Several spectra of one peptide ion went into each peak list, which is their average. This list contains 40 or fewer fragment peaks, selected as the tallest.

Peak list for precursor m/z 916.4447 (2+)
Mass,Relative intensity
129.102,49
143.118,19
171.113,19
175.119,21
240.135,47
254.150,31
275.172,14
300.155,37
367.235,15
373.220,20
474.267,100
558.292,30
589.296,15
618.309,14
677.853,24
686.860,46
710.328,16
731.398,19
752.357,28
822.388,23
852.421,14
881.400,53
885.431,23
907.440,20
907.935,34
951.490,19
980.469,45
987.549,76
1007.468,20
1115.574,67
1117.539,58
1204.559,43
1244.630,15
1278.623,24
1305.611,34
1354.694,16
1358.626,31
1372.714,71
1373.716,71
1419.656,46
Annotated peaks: [(143.118, "a2"), (171.113, "b2"), (175.119, "y1"), (300.155, "b3"), (373.220, "y3"), (474.267, "y4"), (589.296, "y5"), (710.328, "y12^2"), (752.357, "y6"), (822.388, "y14-H2O^2"), (852.421, "b8"), (881.400, "y7"), (907.440, "precursor-H2O^2"), (907.935, "precursor-NH3^2"), (951.490, "b9"), (980.469, "y8"), (1204.559, "y10"), (1305.611, "y11"), (1358.626, "b12"), (1419.656, "y12")]
Proposed peptides:
  GIT(fo)INTSHVEYDTPTR [95%]
Monoisotopic mass: 1830.8748 Da
Order not fixed by the main ion series: G1-I2, S7-H8, P14-T15

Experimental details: Species sampled: Escherichia coli. Fragmentation by HCD.